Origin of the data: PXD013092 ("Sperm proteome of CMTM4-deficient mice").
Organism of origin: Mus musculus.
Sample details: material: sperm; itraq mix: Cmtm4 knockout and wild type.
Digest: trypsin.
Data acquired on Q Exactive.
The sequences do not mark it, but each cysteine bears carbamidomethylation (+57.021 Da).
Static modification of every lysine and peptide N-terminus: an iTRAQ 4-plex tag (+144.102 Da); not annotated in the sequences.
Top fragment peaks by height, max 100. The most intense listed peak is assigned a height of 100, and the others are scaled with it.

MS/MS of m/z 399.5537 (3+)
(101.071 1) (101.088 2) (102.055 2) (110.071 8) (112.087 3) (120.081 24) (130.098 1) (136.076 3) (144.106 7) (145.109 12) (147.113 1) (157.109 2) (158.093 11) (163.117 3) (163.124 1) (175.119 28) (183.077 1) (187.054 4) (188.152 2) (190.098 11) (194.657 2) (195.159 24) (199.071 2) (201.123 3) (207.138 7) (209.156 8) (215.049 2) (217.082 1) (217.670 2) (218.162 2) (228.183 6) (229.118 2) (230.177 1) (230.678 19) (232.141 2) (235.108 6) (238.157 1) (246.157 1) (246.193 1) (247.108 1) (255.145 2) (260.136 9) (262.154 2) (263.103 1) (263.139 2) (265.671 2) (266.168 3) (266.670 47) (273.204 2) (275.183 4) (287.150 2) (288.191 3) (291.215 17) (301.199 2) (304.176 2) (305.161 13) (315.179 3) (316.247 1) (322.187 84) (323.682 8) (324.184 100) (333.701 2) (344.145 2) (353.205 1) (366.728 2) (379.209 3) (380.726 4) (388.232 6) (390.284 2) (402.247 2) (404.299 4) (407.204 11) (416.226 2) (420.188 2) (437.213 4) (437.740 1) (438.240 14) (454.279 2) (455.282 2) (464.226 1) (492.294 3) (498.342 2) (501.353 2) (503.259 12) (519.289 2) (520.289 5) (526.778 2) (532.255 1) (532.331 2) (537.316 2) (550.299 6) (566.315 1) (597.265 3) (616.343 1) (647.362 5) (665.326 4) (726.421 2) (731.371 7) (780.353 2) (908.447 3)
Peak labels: 175.12 = y1; 322.19 = y2; 550.30 = y4; 665.33 = y5; 780.35 = y6; 209.16 = b1^2; 532.33 = b2; 266.67 = b2^2; 647.36 = b3; 324.18 = b3^2; 438.24 = b5^2; 157.11 = y1-H2O; 158.09 = y1-NH3; 304.18 = y2-H2O; 305.16 = y2-NH3; 315.18 = b3-H2O^2; 503.26 = b6-NH3^2; 201.12 = internal EV-CO; 229.12 = internal EV; 344.15 = internal DEV; 102.06 = imm. E; 112.09 = imm. R-NH3; 120.08 = imm. F; 145.11 = cleaved tag
Peptide candidates: {"KDDEVFR": "98%"}
Modifications: only the fixed ones
Elemental formula: C47[13C]6H85N13[15N]2O16
Calculated mass: 1195.6441 Da
Precursor mass error: -4.0 ppm
Bond coverage: 5 of 6
Protein: Glutamate receptor ionotropic, delta-2 (Grid2, Q61625)
Protein positions: 39-45
Taxon: Mus musculus
Residues whose order the peaks leave open: E4-V5